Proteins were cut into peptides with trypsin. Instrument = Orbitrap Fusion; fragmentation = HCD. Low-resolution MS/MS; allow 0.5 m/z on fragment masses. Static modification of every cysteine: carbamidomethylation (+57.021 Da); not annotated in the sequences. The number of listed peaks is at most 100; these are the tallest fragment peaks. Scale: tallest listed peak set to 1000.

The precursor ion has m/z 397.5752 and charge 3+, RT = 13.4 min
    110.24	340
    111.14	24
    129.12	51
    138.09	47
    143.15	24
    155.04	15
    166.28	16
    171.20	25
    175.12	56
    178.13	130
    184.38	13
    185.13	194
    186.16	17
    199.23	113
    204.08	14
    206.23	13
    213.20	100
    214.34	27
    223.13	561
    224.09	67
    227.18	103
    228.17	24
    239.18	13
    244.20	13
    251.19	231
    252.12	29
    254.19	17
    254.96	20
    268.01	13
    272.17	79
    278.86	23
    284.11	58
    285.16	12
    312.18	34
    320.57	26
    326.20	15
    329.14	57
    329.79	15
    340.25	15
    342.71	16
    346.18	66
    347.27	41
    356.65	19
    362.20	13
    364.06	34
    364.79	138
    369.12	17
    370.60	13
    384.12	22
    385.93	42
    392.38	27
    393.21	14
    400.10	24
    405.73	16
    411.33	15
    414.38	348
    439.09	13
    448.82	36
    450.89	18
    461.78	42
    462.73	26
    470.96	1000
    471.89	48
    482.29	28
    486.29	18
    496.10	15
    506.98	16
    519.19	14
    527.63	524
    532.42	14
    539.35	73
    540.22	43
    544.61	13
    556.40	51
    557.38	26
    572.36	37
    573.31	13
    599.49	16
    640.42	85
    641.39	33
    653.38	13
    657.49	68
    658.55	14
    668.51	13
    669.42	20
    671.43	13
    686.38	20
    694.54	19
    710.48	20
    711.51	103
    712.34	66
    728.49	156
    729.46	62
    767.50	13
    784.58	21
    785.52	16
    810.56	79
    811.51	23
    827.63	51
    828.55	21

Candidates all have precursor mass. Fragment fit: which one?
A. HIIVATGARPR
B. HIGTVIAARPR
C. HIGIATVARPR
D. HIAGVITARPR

Answer: A
Matched b and y ion counts: 16 for A, 9 for B, 8 for C and 7 for D.

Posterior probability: 0.99
Annotation:
110.24 Imm-H
175.12 y1
223.13 a2
251.19 b2
272.17 y2
278.86 y5^2
364.79 y7^2
414.38 y8^2
470.96 y9^2
527.63 y10^2
556.40 y5
640.42 y6-NH3
641.39 y6-NH3 13C
657.49 y6
658.55 y6 13C
711.51 y7-NH3
728.49 y7
729.46 y7 13C
827.63 y8
828.55 y8 13C